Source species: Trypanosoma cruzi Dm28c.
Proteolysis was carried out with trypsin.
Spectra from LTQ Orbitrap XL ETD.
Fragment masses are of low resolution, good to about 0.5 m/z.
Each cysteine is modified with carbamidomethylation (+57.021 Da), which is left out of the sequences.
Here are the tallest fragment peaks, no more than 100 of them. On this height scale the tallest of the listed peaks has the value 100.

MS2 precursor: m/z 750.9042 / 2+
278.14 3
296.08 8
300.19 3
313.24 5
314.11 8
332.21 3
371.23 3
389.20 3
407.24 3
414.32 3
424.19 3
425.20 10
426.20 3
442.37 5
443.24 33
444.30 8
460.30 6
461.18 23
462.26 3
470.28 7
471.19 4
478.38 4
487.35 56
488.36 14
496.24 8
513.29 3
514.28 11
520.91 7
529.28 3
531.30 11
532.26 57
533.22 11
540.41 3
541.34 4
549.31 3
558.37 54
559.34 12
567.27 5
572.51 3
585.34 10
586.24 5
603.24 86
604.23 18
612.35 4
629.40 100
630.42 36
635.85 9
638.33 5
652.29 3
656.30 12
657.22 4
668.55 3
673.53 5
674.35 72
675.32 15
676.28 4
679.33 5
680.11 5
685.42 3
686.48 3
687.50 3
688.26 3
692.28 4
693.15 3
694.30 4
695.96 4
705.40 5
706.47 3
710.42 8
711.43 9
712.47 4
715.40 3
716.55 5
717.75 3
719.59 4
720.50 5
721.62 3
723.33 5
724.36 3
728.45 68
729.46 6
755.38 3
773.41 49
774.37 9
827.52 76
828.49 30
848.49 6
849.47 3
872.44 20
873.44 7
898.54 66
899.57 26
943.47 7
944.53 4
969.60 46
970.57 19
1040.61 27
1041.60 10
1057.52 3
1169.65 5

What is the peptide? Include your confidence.
(ac)-TSTEAAAVVAAPSKR
Estimated probability: 0.99
Other contenders: -

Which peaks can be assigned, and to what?
314.11 -> b3-H2O; 332.21 -> b3; 443.24 -> b4-H2O; 444.30 -> b4-H2O isotope; 461.18 -> b4; 462.26 -> b4 isotope; 470.28 -> y4-NH3; 487.35 -> y4; 488.36 -> y4 isotope; 514.28 -> b5-H2O; 532.26 -> b5; 533.22 -> b5 isotope; 540.41 -> y5-H2O; 541.34 -> y5-NH3; 558.37 -> y5; 559.34 -> y5 isotope; 585.34 -> b6-H2O or y12(2+); 603.24 -> b6; 604.23 -> b6 isotope; 612.35 -> y6-NH3; 629.40 -> y6; 630.42 -> y6 isotope; 635.85 -> y13(2+); 656.30 -> b7-H2O; 657.22 -> b7-H2O isotope; 674.35 -> b7; 675.32 -> b7 isotope; 710.42 -> y7-H2O; 711.43 -> y7-NH3; 712.47 -> y7-NH3 isotope; 728.45 -> y7; 729.46 -> y7 isotope; 755.38 -> b8-H2O; 773.41 -> b8; 774.37 -> b8 isotope; 827.52 -> y8; 828.49 -> y8 isotope; 872.44 -> b9; 873.44 -> b9 isotope; 898.54 -> y9; 899.57 -> y9 isotope; 943.47 -> b10; 944.53 -> b10 isotope; 969.60 -> y10; 970.57 -> y10 isotope; 1040.61 -> y11; 1041.60 -> y11 isotope; 1169.65 -> y12

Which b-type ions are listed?
b3, b4, b5, b6, b7, b8, b9 and b10.